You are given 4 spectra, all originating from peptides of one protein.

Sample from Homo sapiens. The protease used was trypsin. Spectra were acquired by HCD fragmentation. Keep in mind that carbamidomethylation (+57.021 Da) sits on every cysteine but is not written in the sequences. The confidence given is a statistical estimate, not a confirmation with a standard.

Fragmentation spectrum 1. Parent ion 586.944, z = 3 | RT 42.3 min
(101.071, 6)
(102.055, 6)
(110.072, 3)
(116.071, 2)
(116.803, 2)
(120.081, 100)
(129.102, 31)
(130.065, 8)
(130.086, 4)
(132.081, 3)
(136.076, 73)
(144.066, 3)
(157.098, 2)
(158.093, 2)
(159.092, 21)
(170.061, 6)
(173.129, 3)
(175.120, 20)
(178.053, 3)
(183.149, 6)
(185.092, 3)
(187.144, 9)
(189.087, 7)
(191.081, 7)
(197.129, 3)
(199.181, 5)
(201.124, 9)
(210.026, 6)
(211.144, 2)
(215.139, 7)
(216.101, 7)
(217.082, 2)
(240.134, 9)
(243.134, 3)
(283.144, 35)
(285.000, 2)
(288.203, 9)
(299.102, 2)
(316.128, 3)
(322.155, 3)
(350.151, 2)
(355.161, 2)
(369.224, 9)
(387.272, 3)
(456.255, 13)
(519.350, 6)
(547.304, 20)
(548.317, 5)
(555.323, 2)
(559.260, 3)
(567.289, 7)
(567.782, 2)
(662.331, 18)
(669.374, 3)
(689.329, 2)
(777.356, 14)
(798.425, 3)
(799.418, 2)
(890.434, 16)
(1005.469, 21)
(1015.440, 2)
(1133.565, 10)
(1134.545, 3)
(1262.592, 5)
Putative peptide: FYWEKDLDDCVIR
Confidence: 99%
Annotated peaks:
ion	m/z
y(1)	175.120
y(2)	288.203
y(3)	387.272
y(4)	547.304
y(5)	662.331
y(6)	777.356
y(7)	890.434
y(8)	1005.469
y(9)	1133.565
y(9)²⁺	567.289
y(10)	1262.592
y(1)-NH3	158.093
a(2)	283.144
int. WE	316.128
int. YW-CO	322.155
int. YW	350.151
immonium E	102.055
immonium F	120.081
immonium Y	136.076
immonium W	159.092

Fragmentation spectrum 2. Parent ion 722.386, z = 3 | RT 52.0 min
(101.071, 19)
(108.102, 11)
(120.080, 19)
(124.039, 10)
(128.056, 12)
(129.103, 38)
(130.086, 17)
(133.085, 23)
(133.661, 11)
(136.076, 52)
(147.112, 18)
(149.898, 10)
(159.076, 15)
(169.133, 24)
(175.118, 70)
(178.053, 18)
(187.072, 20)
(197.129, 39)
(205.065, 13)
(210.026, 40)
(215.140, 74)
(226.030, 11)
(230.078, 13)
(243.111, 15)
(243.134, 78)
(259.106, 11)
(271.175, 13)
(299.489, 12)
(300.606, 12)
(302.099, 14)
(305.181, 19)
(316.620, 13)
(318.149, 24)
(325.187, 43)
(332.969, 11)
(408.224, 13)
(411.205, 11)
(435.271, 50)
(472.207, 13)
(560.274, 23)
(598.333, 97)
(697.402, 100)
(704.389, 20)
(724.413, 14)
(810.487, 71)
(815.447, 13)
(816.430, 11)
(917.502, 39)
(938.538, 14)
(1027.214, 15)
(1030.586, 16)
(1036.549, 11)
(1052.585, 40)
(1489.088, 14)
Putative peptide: LELGM[Oxidation]PVQTQNQLVYFIR
Confidence: 99%
Annotated peaks:
ion	m/z
y(1)	175.118
y(3)	435.271
y(4)	598.333
y(5)	697.402
y(6)	810.487
y(7)	938.538
y(8)	1052.585
b(2)	243.134
b(5)	560.274
y(2)-NH3	271.175
a(2)	215.140
int. PV-CO	169.133
int. PV	197.129
int. GM[Oxidation]	205.065
int. LGM[Oxidation]	318.149
int. PVQ	325.187
immonium Q	101.071
immonium F	120.080
immonium Y	136.076

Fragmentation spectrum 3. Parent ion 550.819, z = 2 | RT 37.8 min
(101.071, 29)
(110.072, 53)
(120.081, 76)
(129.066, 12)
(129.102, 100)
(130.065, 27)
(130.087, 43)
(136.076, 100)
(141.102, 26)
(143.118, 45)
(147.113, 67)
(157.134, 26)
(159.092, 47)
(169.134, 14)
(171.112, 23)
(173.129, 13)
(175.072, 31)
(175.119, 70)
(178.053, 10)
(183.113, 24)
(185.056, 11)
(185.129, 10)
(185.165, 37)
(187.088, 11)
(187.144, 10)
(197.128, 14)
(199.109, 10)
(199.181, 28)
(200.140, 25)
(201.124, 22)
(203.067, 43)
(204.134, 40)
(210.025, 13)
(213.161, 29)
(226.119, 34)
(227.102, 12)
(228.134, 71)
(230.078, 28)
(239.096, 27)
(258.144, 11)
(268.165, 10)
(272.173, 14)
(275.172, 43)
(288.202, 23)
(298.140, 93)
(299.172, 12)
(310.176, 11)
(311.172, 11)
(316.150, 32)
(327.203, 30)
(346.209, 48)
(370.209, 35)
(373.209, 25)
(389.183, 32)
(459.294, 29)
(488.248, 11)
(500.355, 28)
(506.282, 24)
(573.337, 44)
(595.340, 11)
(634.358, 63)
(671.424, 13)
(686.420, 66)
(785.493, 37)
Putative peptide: DSLVINIAAGK
Confidence: 99%
Annotated peaks:
ion	m/z
y(1)	147.113
y(2)	204.134
y(3)	275.172
y(4)	346.209
y(5)	459.294
y(6)	573.337
y(7)	686.420
y(8)	785.493
b(2)	203.067
b(3)	316.150
y(1)-H2O	129.102
y(1)-NH3	130.087
y(3)-NH3	258.144
b(2)-H2O	185.056
b(3)-H2O	298.140
a(2)	175.072
int. NIA	299.172
int. VIN	327.203
int. NIAA	370.209

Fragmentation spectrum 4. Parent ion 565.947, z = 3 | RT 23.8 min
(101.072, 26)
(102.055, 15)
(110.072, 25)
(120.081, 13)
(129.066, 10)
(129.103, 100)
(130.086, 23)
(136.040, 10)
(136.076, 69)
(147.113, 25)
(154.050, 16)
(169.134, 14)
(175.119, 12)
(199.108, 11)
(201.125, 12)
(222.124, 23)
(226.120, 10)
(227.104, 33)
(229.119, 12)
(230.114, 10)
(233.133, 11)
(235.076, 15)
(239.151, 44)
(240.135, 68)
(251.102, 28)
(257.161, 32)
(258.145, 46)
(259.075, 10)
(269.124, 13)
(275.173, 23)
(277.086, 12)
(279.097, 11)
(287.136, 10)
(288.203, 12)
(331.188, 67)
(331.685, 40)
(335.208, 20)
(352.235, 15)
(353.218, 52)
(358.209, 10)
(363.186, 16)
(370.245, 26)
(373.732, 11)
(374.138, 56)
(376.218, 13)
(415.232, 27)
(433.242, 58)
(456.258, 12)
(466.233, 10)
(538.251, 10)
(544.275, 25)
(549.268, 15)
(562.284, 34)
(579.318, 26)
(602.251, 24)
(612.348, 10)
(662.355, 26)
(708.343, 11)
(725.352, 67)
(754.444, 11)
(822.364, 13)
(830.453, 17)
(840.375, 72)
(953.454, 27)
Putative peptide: QKIPEM[Oxidation]IDYEGTQK
Confidence: 99%
Annotated peaks:
ion	m/z
y(1)	147.113
y(2)	275.173
y(3)	376.218
y(4)	433.242
y(5)	562.284
y(6)	725.352
y(7)	840.375
y(8)	953.454
b(2)	257.161
b(3)	370.245
y(1)-H2O	129.103
y(1)-NH3	130.086
y(2)-NH3	258.145
y(3)-H2O	358.209
y(4)-H2O	415.232
y(5)-H2O	544.275
y(7)-H2O	822.364
b(2)-H2O	239.151
b(2)-NH3	240.135
b(2)-H2O²⁺	120.081
b(3)-H2O	352.235
b(3)-NH3	353.218
b(5)-NH3	579.318
b(6)-H2O²⁺	363.186
a(1)	101.072
int. PE-CO	199.108
int. ID-CO	201.125
int. PE	227.104
int. ID	229.119
int. TQ	230.114
int. DY-CO	251.102
int. EM[Oxidation]-H2O	259.075
int. GTQ-H2O	269.124
int. EM[Oxidation]	277.086
int. DY	279.097
int. GTQ	287.136
int. PEM[Oxidation]	374.138
int. PEM[Oxidation]ID	602.251
immonium E	102.055
immonium Y	136.076

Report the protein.
Dynein axonemal heavy chain 2 (DNAH2, Q9P225).